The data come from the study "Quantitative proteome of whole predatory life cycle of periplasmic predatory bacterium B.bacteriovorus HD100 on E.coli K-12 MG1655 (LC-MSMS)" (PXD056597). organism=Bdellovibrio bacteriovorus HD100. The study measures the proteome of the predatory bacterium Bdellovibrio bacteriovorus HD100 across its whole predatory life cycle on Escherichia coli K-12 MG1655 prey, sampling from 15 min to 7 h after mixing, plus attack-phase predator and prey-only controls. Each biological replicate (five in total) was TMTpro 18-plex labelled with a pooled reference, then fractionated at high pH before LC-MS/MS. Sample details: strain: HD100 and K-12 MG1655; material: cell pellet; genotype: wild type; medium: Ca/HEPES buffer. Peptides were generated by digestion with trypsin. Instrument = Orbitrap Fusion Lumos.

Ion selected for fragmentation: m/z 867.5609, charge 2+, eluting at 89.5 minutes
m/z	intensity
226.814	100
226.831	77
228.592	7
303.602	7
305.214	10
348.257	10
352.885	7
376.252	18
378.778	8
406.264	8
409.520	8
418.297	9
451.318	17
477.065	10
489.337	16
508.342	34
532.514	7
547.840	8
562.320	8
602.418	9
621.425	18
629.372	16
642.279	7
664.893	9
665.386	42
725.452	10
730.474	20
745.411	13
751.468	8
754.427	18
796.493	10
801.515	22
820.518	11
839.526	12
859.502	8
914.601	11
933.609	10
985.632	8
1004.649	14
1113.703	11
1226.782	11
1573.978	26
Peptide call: [+304.2071]-AILQAIAQIGK[+304.2071] - 0.99
PTMs: a TMTpro tag on the N-terminus and a TMTpro tag on K11
Chemical formula: C67[13C]14H142N16[15N]4O20
Intensity explained: 36%
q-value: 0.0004
Protein match: Poxvirus G6 (Bd3605, Q6MHE4)
Residues: 421-431
Organism: Bdellovibrio bacteriovorus
Measured neutral mass: 1733.107 Da
Peaks accounted for:
tag ion 305.214
a1 348.257
b1 376.252
y1 451.318
b2 489.337
y2 508.342
b3 602.418
y3 621.425
b4 730.474
b5 801.515
y5 820.518
b6 914.601
y6 933.609
b7 985.632
y7 1004.649
b8 1113.703
b9 1226.782